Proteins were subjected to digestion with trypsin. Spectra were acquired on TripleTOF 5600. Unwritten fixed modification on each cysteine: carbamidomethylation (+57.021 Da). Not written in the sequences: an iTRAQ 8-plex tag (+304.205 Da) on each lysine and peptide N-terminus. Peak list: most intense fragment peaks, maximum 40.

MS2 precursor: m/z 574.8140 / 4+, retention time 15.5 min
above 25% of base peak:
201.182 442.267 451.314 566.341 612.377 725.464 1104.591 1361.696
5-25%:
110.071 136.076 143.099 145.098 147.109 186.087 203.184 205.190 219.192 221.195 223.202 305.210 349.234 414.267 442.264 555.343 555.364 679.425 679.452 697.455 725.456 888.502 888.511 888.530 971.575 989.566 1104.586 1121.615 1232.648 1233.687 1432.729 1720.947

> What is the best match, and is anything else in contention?
#1 HLGIYTDQEANAIDK, probability 0.99

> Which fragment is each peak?
ion	m/z
imm H	110.071
imm Y	136.076
int(AN)	186.087
tag ion	305.210
a1	414.267
b1	442.267
y1	451.314
b2	555.343
y2	566.341
b3	612.377
y3	679.425
b4	725.464
b5	888.530
b6	989.566
b7	1104.591
b8	1232.648
b9	1361.696
b10	1432.729

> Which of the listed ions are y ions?
y1, y2 and y3.

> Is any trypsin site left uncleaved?
No site was missed.

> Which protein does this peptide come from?
Chalcone-flavonone isomerase family protein (Ahy_B09g099540, A0A444XU33), residues 122 to 136; it is shared, with other genes numbering 2.